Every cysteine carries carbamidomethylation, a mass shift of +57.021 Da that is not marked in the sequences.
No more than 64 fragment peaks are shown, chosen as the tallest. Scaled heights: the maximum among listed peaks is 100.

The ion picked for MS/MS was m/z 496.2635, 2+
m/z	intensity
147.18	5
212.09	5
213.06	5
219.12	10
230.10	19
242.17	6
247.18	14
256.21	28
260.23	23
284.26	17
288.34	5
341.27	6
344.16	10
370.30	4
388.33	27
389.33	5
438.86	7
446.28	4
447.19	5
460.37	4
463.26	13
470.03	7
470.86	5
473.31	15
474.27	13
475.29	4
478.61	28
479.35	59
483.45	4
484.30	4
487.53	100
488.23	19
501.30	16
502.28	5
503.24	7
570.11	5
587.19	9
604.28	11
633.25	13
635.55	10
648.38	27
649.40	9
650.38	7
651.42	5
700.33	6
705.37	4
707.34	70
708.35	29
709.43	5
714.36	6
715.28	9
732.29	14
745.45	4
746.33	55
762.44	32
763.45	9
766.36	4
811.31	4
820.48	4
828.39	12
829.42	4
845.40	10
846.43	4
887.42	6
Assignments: 147.18 [y1]; 212.09 [b2-18]; 230.10 [b2]; 242.17 [y2-18]; 260.23 [y2]; 344.16 [b3]; 370.30 [y3-18]; 388.33 [y3]; 389.33 [y3+i]; 438.86 [y7^2]; 487.53 [precursor-18^2]; 501.30 [y4]; 502.28 [y4+i]; 587.19 [b5-17]; 604.28 [b5]; 648.38 [y5]; 649.40 [y5+i]; 714.36 [b6-18]; 715.28 [b6-17]; 732.29 [b6]; 745.45 [y6-17]; 762.44 [y6]; 763.45 [y6+i]; 828.39 [b7-17]; 829.42 [b7-17+i]; 845.40 [b7]; 846.43 [b7+i]
Peptide candidates:
- DNNFLQLK - 0.99
PTMs: none
Molecular formula: C44H70N12O14
Theoretical neutral mass: 990.5134 Da
Precursor error: -1.0 ppm
Explained intensity: 44%
Backbone bonds with an ion: 7 of 7
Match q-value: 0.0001
Neutral mass: 990.512 Da
Order not fixed by the main ion series: none

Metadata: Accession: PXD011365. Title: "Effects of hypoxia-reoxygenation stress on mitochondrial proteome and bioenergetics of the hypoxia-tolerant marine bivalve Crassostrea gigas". The sample was taken from Magallana gigas. Experimental condition: material: gill mitochondria; extract: phosphoprotein-enriched mitochondrial proteins. The digesting enzyme was trypsin. Fragments were measured at unit resolution, so match them within 0.5 m/z.